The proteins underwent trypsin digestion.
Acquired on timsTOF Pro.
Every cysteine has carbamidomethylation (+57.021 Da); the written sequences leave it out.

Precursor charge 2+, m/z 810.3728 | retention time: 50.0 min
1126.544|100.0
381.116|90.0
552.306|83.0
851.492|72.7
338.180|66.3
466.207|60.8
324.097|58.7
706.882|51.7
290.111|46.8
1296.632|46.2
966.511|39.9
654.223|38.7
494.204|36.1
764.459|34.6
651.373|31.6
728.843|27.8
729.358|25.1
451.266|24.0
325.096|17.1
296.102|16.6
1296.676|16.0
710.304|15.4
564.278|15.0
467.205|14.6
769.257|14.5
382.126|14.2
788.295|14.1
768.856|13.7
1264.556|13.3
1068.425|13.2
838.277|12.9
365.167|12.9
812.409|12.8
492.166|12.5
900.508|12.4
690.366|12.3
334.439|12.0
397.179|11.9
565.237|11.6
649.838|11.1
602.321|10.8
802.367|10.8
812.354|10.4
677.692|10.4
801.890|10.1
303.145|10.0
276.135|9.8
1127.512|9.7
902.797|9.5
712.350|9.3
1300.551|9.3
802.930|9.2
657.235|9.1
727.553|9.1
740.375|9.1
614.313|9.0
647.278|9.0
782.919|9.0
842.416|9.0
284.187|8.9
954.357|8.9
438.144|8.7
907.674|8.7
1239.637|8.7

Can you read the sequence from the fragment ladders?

A neutral mass of 1618.731 Da follows from the precursor at m/z 810.3728 with charge 2+.

For the y series, read from the C-terminus and start from water plus a proton (19.018):
y2 338.180: +319.162 = a gap, perhaps R + Y
y3 451.266: +113.086 = L/I
y4 552.306: +101.040 = T
y5 651.373: +99.067 = V
y6 764.459: +113.086 = L/I
y7 851.492: +87.033 = S
y8 966.511: +115.019 = D
y9 1126.544: +160.033 = C(+57.02)
y10 1239.637: +113.093 = L/I
y11 1296.676: +57.039 = G
How far from the last y ion to MH+? 323.06 = a gap (residues unknown)

For the b series, read from the N-terminus and start from a proton (1.007):
b2 324.097: +323.090 = a gap, perhaps C(+57.02) + Y
b3 381.116: +57.019 = G
b4 494.204: +113.088 = L/I
b5 654.223: +160.019 = C(+57.02)
b6 769.257: +115.034 = D
b ion 1068.425: +299.168 = a gap, perhaps L/I + W

These steps get as far as [gap 323.090]GLCDSLVTL[gap 319.162], leaving the gaps open. L is written for L/I.

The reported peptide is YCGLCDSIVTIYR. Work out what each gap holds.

YC(cam) weighs 323.094, for the gap of 323.090.
YR weighs 319.164, for the gap of 319.162.
The whole peptide comes to 1618.748 Da, against 1618.731 measured.

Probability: 99%
Fragment annotation:
- y2 +YR, 338.180
- y3 +I, 451.266
- y4 +T, 552.306
- y5 +V, 651.373
- y6 +I, 764.459
- y7 +S, 851.492
- y8 +D, 966.511
- y9 +C, 1126.544
- y10 +L, 1239.637
- y11 +G, 1296.676
- y12^2 +C, 728.843
- b2 +YC, 324.097
- b3 +G, 381.116
- b4 +L, 494.204
- b5 +C, 654.223
- b6 +D, 769.257
- b9 +SIV, 1068.425
- b7-H2O, 838.277
- b11-H2O, 1264.556
- a2, 296.102
- a4, 466.207